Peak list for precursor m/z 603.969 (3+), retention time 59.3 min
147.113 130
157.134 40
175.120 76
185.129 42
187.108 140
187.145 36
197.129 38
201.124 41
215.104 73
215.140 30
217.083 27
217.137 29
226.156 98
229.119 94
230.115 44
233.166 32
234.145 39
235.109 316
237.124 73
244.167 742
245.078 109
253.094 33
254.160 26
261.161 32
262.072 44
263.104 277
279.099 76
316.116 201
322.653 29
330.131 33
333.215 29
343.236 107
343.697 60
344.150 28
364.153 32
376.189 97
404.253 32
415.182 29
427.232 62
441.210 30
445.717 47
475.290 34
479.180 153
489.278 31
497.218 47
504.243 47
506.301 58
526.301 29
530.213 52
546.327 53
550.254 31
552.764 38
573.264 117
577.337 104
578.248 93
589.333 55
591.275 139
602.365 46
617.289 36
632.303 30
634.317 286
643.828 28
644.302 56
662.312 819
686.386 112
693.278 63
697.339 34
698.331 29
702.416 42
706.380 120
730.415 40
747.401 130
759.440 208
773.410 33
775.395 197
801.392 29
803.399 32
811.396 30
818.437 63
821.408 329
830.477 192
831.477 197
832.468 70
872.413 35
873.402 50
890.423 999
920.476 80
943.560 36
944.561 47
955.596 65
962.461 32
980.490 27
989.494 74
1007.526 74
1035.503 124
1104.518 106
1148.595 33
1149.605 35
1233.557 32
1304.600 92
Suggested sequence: RPCFSALDVDEAYVPK
Posterior probability: 0.99
Matched intensity: 69% | Bonds covered: 13 of 15 | Taxon: Zalophus californianus
Interpreted peaks: 147.113 y1 | 244.167 y2 | 343.236 y3 | 506.301 y4 | 577.337 y5 | 706.380 y6 | 821.408 y7 | 920.476 y8 | 1035.503 y9 | 1148.595 y10 | 254.160 b2 | 504.243 b4 | 591.275 b5 | 662.312 b6 | 775.395 b7 | 890.423 b8 | 445.717 b8 2+ | 989.494 b9 | 1104.518 b10 | 552.764 b10 2+ | 1233.557 b11 | 617.289 b11 2+ | 1304.600 b12 | 226.156 y2-H2O | 489.278 y4-NH3 | 803.399 y7-H2O | 573.264 b5-H2O | 644.302 b6-H2O | 322.653 b6-H2O 2+ | 872.413 b8-H2O | 873.402 b8-NH3 | 634.317 a6 | 747.401 a7 | 157.134 internal AL-CO | 185.129 internal AL | 187.108 internal DV-CO | 197.129 internal VP | 201.124 internal LD-CO | 215.104 internal DV | 217.083 internal DE-CO | 229.119 internal LD | 235.109 internal FS | 245.078 internal DE | 316.116 internal DEA | 330.131 internal DVD | 344.150 internal VDE | 364.153 internal EAY | 415.182 internal VDEA | 479.180 internal DEAY | 1149.605 y10 iso1

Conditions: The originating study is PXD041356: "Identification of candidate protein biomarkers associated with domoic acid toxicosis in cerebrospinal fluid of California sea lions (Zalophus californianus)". Organism(s): Zalophus californianus. The protein sample was treated with trypsin for digestion. The peptides were measured on Orbitrap Fusion Lumos.